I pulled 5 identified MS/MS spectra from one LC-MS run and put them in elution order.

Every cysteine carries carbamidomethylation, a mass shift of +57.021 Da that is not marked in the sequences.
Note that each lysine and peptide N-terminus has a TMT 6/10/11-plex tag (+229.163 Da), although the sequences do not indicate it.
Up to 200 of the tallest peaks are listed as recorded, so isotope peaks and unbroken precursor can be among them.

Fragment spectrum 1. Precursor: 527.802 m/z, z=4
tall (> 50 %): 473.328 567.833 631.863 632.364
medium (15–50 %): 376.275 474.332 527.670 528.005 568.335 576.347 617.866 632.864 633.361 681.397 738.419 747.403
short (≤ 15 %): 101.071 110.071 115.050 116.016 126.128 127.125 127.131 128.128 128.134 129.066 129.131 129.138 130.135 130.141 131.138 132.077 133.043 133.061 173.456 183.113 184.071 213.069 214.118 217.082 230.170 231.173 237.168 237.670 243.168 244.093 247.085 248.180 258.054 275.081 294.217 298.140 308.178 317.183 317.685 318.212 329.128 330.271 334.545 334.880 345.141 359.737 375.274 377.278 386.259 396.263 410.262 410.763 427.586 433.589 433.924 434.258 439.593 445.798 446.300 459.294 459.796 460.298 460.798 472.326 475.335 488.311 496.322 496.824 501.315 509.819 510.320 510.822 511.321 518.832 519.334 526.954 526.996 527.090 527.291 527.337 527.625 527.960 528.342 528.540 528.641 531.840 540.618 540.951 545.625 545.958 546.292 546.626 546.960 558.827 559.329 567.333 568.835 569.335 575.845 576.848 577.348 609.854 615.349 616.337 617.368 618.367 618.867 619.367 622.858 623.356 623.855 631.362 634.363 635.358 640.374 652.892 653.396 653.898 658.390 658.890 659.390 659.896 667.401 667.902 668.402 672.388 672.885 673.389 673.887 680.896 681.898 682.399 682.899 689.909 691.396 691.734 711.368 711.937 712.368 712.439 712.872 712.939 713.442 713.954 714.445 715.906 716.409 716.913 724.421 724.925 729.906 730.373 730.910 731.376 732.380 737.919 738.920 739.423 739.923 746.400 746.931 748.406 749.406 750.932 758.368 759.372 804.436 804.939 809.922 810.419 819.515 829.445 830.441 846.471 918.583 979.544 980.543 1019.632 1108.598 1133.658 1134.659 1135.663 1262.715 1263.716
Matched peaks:
- immonium Q, 101.071
- tag reporter, 126.128
- tag reporter, 127.125
- tag reporter, 127.131
- tag reporter, 128.128
- tag reporter, 128.134
- tag reporter, 129.131
- tag reporter, 129.138
- tag reporter, 130.135
- tag reporter, 130.141
- tag reporter, 131.138
- immonium C(cam), 133.043
- internal VN, 214.118
- internal TD, 217.082
- tag ion, 230.170
- tag ion isotope, 231.173
- y2^2, 237.168
- y2^2 isotope, 237.670
- internal DQ, 244.093
- internal NC-CO, 247.085
- internal NC, 275.081
- b1^2, 294.217
- y3^2, 317.183
- y3^2 isotope, 317.685
- internal TDQ, 345.141
- b2^2, 359.737
- y1, 376.275
- y1 isotope, 377.278
- b3^2, 410.262
- b3^2 isotope, 410.763
- b4^2, 459.796
- b4^2 isotope, 460.298
- b4^2 2nd isotope, 460.798
- y2, 473.328
- y2 isotope, 474.332
- y2 2nd isotope, 475.335
- b5-H2O^2, 501.315
- b5^2, 510.320
- b5^2 isotope, 510.822
- b5^2 2nd isotope, 511.321
- b6-H2O^2, 558.827
- b6-H2O^2 isotope, 559.329
- b6^2, 567.833
- b6^2 isotope, 568.335
- b6^2 2nd isotope, 568.835
- b6^2 3rd isotope, 569.335
- y3-H2O, 615.349
- y3-NH3, 616.337
- b7-H2O^2, 622.858
- b7-H2O^2 isotope, 623.356
- b7-H2O^2 2nd isotope, 623.855
- b7^2, 631.863
- b7^2 isotope, 632.364
- b7^2 2nd isotope, 632.864
- b7^2 3rd isotope, 633.361
- b8-H2O^2, 672.388
- b8-NH3^2, 672.885
- b8-NH3^2 isotope, 673.389
- b8-NH3^2 2nd isotope, 673.887
- b8^2, 681.397
- b8^2 isotope, 681.898
- b8^2 2nd isotope, 682.399
- b8^2 3rd isotope, 682.899
- b9-NH3^2, 729.906
- y4-NH3, 730.373
- y4-NH3 isotope, 731.376
- y4-NH3 2nd isotope, 732.380
- b9^2, 738.419
- b9^2 isotope, 738.920
- b9^2 2nd isotope, 739.423
- b9^2 3rd isotope, 739.923
- y4, 747.403
- y4 isotope, 748.406
- y4 2nd isotope, 749.406
- b10-NH3^2, 809.922
- b10-NH3^2 isotope, 810.419
- b3, 819.515
- y5-NH3, 829.445
- y5-NH3 isotope, 830.441
- y5, 846.471
- b4, 918.583
- b5, 1019.632
- b6, 1134.659
- b6 isotope, 1135.663
- b7, 1262.715
- b7 isotope, 1263.716
Candidates, best first:
1) KMTVTDQVNCPK (prob. 0.99)
Intensity explained: 69%
Backbone bonds with an ion: 11 of 11
Protein: Apolipoprotein D (APOD, P05090)
Organism: Homo sapiens

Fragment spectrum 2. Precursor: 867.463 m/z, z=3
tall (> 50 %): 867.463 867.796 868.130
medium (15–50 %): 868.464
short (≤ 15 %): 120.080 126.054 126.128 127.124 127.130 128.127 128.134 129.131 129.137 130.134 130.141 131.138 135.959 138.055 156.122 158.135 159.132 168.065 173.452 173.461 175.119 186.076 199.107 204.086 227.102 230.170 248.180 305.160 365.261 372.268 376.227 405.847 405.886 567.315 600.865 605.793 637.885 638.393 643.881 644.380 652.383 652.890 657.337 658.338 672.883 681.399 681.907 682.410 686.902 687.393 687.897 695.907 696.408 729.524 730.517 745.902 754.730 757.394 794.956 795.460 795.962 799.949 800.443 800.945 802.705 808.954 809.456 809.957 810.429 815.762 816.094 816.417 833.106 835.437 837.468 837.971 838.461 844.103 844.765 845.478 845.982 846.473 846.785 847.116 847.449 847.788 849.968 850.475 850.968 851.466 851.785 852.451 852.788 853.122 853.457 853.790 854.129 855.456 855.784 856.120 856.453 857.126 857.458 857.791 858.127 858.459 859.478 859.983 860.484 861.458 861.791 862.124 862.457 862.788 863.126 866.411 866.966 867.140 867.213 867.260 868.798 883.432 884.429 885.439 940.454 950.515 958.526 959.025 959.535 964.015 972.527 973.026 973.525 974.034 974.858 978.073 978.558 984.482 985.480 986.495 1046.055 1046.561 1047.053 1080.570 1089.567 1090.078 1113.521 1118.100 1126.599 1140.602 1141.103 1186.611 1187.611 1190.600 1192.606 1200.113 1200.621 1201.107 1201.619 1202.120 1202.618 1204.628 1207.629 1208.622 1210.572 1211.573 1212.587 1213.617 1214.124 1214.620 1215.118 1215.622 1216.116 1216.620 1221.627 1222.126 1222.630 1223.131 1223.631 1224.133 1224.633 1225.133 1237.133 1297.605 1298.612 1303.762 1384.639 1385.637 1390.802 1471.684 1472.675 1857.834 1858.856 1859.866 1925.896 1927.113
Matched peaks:
- immonium F, 120.080
- tag reporter, 126.128
- tag reporter, 127.124
- tag reporter, 127.130
- tag reporter, 128.127
- tag reporter, 128.134
- tag reporter, 129.131
- tag reporter, 129.137
- tag reporter, 130.134
- tag reporter, 130.141
- tag reporter, 131.138
- y1, 175.119
- internal PT, 199.107
- internal PE, 227.102
- tag ion, 230.170
- y2-NH3, 305.160
- b2^2, 372.268
- y10^2, 605.793
- b8-NH3^2, 643.881
- b8^2, 652.383
- b8^2 isotope, 652.890
- y5, 657.337
- y5 isotope, 658.338
- b9-H2O^2, 686.902
- b9-NH3^2, 687.393
- b9-NH3^2 isotope, 687.897
- b9^2, 695.907
- b9^2 isotope, 696.408
- b11-H2O^2, 799.949
- b11-NH3^2, 800.443
- b11-NH3^2 isotope, 800.945
- b11^2, 808.954
- b11^2 isotope, 809.456
- b11^2 2nd isotope, 809.957
- b12-H2O^2, 850.475
- b12^2, 859.478
- b12^2 isotope, 859.983
- b12^2 2nd isotope, 860.484
- p-H2O^3, 861.458
- p-NH3^3, 861.791
- p-NH3^3 isotope, 862.124
- p-NH3^3 2nd isotope, 862.457
- p-NH3^3 3rd isotope, 862.788
- p^3, 867.463
- p^3 isotope, 867.796
- p^3 2nd isotope, 868.130
- p^3 3rd isotope, 868.464
- y7, 883.432
- y7 isotope, 884.429
- y7 2nd isotope, 885.439
- b14-NH3^2, 964.015
- b14^2, 972.527
- b14^2 isotope, 973.026
- b14^2 2nd isotope, 973.525
- b14^2 3rd isotope, 974.034
- y8, 984.482
- y8 isotope, 985.480
- b15^2, 1046.055
- b15^2 isotope, 1046.561
- b16-H2O^2, 1080.570
- b16^2, 1089.567
- b16^2 isotope, 1090.078
- y9, 1113.521
- b18-H2O^2, 1204.628
- y10, 1210.572
- y10 isotope, 1211.573
- y10 2nd isotope, 1212.587
- y11, 1297.605
- y11 isotope, 1298.612
- b8, 1303.762
- y12, 1384.639
- y12 isotope, 1385.637
- b9, 1390.802
- y13, 1471.684
- y13 isotope, 1472.675
- y17, 1857.834
Candidates, best first:
1) KRPTSTSSSPETPEFSTFR (prob. 0.99)
Intensity explained: 77%
Backbone bonds with an ion: 12 of 18
Protein: Protein HIDE1 (HIDE1, A8MVS5)
Organism: Homo sapiens

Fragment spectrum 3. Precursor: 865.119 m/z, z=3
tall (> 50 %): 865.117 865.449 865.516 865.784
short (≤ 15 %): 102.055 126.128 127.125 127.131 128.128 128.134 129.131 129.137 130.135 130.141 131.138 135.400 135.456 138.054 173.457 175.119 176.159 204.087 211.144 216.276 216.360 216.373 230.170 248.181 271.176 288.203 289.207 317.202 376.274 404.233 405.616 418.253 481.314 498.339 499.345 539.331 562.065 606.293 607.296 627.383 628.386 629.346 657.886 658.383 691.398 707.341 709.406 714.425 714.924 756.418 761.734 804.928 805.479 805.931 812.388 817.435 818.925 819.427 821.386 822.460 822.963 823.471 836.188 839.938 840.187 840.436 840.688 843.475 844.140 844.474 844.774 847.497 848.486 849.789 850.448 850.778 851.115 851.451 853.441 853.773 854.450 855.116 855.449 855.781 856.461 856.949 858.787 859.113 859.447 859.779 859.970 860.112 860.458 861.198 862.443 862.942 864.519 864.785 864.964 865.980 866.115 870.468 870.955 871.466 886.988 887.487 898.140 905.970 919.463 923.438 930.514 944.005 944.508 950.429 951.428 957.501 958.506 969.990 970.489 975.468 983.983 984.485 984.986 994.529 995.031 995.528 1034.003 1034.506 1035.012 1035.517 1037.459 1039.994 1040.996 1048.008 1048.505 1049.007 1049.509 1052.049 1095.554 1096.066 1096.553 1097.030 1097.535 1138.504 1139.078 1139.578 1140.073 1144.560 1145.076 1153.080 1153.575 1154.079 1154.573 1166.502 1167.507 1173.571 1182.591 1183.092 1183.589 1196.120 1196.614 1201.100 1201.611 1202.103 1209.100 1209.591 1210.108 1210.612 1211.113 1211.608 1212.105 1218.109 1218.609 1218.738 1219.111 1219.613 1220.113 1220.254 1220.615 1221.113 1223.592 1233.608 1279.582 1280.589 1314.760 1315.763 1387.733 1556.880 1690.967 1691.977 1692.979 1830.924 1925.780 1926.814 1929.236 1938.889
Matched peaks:
- immonium E, 102.055
- tag reporter, 126.128
- tag reporter, 127.125
- tag reporter, 127.131
- tag reporter, 128.128
- tag reporter, 128.134
- tag reporter, 129.131
- tag reporter, 129.137
- tag reporter, 130.135
- tag reporter, 130.141
- tag reporter, 131.138
- y1, 175.119
- internal PL, 211.144
- tag ion, 230.170
- y2-NH3, 271.176
- y2, 288.203
- a1, 289.207
- b1, 317.202
- b2, 404.233
- y4-NH3, 481.314
- y4, 498.339
- y4 isotope, 499.345
- b4, 606.293
- b4 isotope, 607.296
- y5, 627.383
- y5 isotope, 628.386
- y9^2, 657.886
- y9^2 isotope, 658.383
- b5, 707.341
- y10^2, 714.425
- y10^2 isotope, 714.924
- y6, 756.418
- b11^2, 818.925
- b11^2 isotope, 819.427
- b6, 821.386
- y12^2, 822.460
- y12^2 isotope, 822.963
- y12^2 2nd isotope, 823.471
- y7-NH3, 853.441
- y7-NH3 isotope, 854.450
- p-H2O^3, 859.113
- p-H2O^3 isotope, 859.447
- p-H2O^3 2nd isotope, 859.779
- p-H2O^3 3rd isotope, 860.112
- b12^2, 862.443
- b12^2 isotope, 862.942
- p^3, 865.117
- p^3 isotope, 865.449
- p^3 2nd isotope, 865.784
- p^3 3rd isotope, 866.115
- y7, 870.468
- y7 isotope, 871.466
- y13^2, 886.988
- y13^2 isotope, 887.487
- b13^2, 919.463
- y14^2, 944.005
- y14^2 isotope, 944.508
- b7, 950.429
- b7 isotope, 951.428
- y8, 957.501
- y8 isotope, 958.506
- b14-NH3^2, 975.468
- b14^2, 983.983
- b14^2 isotope, 984.485
- b14^2 2nd isotope, 984.986
- y15^2, 994.529
- y15^2 isotope, 995.031
- y15^2 2nd isotope, 995.528
- b8, 1037.459
- b15-NH3^2, 1039.994
- b15^2, 1048.505
- b15^2 isotope, 1049.007
- b15^2 2nd isotope, 1049.509
- y16^2, 1052.049
- y17^2, 1095.554
- b16^2, 1097.030
- b16^2 isotope, 1097.535
- a9, 1138.504
- y18^2, 1139.078
- y18^2 isotope, 1139.578
- y18^2 2nd isotope, 1140.073
- b17-H2O^2, 1144.560
- b17^2, 1153.575
- b17^2 isotope, 1154.079
- b17^2 2nd isotope, 1154.573
- b9, 1166.502
- b9 isotope, 1167.507
- b18-H2O^2, 1201.100
- b18-H2O^2 isotope, 1201.611
- b18-H2O^2 2nd isotope, 1202.103
- b18^2, 1210.108
- b18^2 isotope, 1210.612
- b18^2 2nd isotope, 1211.113
- b18^2 3rd isotope, 1211.608
- b10, 1279.582
- b10 isotope, 1280.589
- y9, 1314.760
- y9 isotope, 1315.763
- y11, 1556.880
Candidates, best first:
1) SSSDTNESEIKSNEEPLLR (prob. 0.99)
Intensity explained: 68%
Backbone bonds with an ion: 18 of 18
Protein: Ribonucleoside-diphosphate reductase subunit M2 B (RRM2B, Q7LG56)
Organism: Homo sapiens

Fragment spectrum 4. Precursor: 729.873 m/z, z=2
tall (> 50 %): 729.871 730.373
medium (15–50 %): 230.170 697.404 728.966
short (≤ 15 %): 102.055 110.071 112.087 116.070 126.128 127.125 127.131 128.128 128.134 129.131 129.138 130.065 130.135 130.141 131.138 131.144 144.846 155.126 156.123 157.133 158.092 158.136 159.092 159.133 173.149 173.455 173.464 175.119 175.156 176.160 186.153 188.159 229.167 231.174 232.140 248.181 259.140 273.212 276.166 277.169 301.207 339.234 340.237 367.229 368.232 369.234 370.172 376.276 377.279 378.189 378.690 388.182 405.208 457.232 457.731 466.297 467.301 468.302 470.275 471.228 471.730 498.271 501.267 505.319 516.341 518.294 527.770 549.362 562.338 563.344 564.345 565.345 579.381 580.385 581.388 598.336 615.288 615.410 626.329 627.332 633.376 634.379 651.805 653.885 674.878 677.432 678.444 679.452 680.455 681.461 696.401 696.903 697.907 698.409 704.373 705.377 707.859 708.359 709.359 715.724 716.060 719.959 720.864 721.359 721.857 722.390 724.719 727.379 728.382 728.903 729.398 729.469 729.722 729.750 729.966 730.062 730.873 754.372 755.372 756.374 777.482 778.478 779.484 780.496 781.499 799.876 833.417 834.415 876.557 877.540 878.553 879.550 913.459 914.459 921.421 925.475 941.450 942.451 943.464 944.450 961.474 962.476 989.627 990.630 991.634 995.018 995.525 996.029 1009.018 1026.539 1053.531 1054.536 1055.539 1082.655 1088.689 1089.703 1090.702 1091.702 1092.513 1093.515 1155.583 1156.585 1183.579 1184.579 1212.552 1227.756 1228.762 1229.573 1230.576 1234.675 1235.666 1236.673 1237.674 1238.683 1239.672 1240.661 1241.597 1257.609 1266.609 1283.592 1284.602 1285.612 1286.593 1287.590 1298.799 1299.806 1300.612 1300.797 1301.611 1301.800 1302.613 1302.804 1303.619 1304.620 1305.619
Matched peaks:
- immonium E, 102.055
- immonium H, 110.071
- immonium R-NH3, 112.087
- tag reporter, 126.128
- tag reporter, 127.125
- tag reporter, 127.131
- tag reporter, 128.128
- tag reporter, 128.134
- tag reporter, 129.131
- tag reporter, 129.138
- tag reporter, 130.135
- tag reporter, 130.141
- tag reporter, 131.138
- tag reporter, 131.144
- y1-NH3, 158.092
- immonium W, 159.092
- y1, 175.119
- tag ion, 230.170
- tag ion isotope, 231.174
- y2-NH3, 259.140
- y2, 276.166
- y2 isotope, 277.169
- a1, 339.234
- a1 isotope, 340.237
- b1, 367.229
- b1 isotope, 368.232
- b1 2nd isotope, 369.234
- b4^2, 378.189
- b4^2 isotope, 378.690
- y3-NH3, 388.182
- y3, 405.208
- a2, 470.275
- b5^2, 471.228
- b5^2 isotope, 471.730
- b2, 498.271
- y4-NH3, 501.267
- y4, 518.294
- b6^2, 527.770
- a3, 598.336
- b3, 626.329
- b3 isotope, 627.332
- y5, 704.373
- y5 isotope, 705.377
- p-H2O^2, 720.864
- p-NH3^2, 721.359
- p-NH3^2 isotope, 721.857
- a4, 727.379
- a4 isotope, 728.382
- p^2, 729.871
- p^2 isotope, 730.373
- p^2 2nd isotope, 730.873
- b4, 755.372
- b4 isotope, 756.374
- y6, 833.417
- y6 isotope, 834.415
- a5, 913.459
- a5 isotope, 914.459
- b5, 941.450
- b5 isotope, 942.451
- y7-NH3, 944.450
- y7, 961.474
- y7 isotope, 962.476
- a6, 1026.539
- b6, 1054.536
- b6 isotope, 1055.539
- y8, 1092.513
- y8 isotope, 1093.515
- a7, 1155.583
- a7 isotope, 1156.585
- b7, 1183.579
- b7 isotope, 1184.579
- b8-H2O, 1266.609
Candidates, best first:
1) HMQEWLETR (prob. 0.99)
Intensity explained: 62%
Backbone bonds with an ion: 8 of 8
Protein: Acylphosphatase-1 (ACYP1, P07311)
Organism: Homo sapiens

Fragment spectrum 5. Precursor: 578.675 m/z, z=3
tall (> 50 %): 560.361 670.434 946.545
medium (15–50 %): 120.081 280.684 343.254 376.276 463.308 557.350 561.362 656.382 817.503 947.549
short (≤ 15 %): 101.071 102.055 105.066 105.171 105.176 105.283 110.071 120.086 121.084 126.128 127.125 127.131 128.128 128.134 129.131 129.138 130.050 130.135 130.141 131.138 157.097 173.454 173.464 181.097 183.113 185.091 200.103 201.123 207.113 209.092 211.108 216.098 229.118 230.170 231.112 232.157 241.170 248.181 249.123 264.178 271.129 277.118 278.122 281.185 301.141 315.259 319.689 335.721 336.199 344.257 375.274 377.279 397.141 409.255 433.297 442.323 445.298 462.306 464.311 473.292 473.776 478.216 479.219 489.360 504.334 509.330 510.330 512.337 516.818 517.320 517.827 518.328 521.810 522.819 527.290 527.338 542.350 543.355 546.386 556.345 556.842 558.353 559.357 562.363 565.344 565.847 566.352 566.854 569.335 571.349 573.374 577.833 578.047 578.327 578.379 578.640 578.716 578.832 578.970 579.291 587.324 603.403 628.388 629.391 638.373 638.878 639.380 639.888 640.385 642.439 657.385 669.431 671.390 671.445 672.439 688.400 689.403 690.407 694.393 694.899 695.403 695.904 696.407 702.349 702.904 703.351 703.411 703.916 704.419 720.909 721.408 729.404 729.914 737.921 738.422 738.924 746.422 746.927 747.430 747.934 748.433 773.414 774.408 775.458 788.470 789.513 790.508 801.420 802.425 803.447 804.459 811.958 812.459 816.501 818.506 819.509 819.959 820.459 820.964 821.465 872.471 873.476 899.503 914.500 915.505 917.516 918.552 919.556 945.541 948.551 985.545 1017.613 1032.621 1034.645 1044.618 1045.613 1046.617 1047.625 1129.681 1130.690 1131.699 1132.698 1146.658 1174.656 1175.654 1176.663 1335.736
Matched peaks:
- immonium E, 102.055
- immonium F, 120.081
- immonium F isotope, 121.084
- tag reporter, 126.128
- tag reporter, 127.125
- tag reporter, 127.131
- tag reporter, 128.128
- tag reporter, 128.134
- tag reporter, 129.131
- tag reporter, 129.138
- tag reporter, 130.135
- tag reporter, 130.141
- tag reporter, 131.138
- internal PS-CO, 157.097
- internal PS, 185.091
- internal DI-CO, 201.123
- internal DI, 229.118
- tag ion, 230.170
- y2^2, 232.157
- internal FE-CO, 249.123
- internal FE, 277.118
- internal FE isotope, 278.122
- y3^2, 280.684
- y3^2 isotope, 281.185
- a1, 315.259
- y4-H2O^2, 336.199
- b1, 343.254
- b1 isotope, 344.257
- y1, 376.276
- y1 isotope, 377.279
- b2, 442.323
- y2-H2O, 445.298
- y2, 463.308
- y2 isotope, 464.311
- y3-H2O, 542.350
- y3-H2O isotope, 543.355
- b3, 557.350
- b3 isotope, 558.353
- b3 2nd isotope, 559.357
- y3, 560.361
- y3 isotope, 561.362
- y3 2nd isotope, 562.363
- a4, 642.439
- b4, 670.434
- y4-H2O, 671.390
- y4, 689.403
- y4 isotope, 690.407
- y5, 788.470
- b5, 817.503
- b5 isotope, 818.506
- b5 2nd isotope, 819.509
- y6-H2O, 899.503
- y6, 917.516
- a6, 918.552
- a6 isotope, 919.556
- b6, 946.545
- b6 isotope, 947.549
- b6 2nd isotope, 948.551
- a7, 1017.613
- b7, 1045.613
- b7 isotope, 1046.617
- b7 2nd isotope, 1047.625
- a8, 1146.658
- b8, 1174.656
- b8 isotope, 1175.654
- b8 2nd isotope, 1176.663
Candidates, best first:
1) IVDIFEVEPSK (prob. 0.99)
Intensity explained: 69%
Backbone bonds with an ion: 10 of 10
Protein: Hydrocephalus-inducing protein homolog (HYDIN, Q4G0P3)
Organism: Homo sapiens

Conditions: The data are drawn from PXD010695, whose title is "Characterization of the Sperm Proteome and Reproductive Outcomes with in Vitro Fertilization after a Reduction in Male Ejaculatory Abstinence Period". Taxonomy: Homo sapiens. The sample: material: sperm from semen; clinical group: normal. The proteins had been digested by trypsin. Tandem mass spectra were obtained on Orbitrap Fusion by means of HCD fragmentation.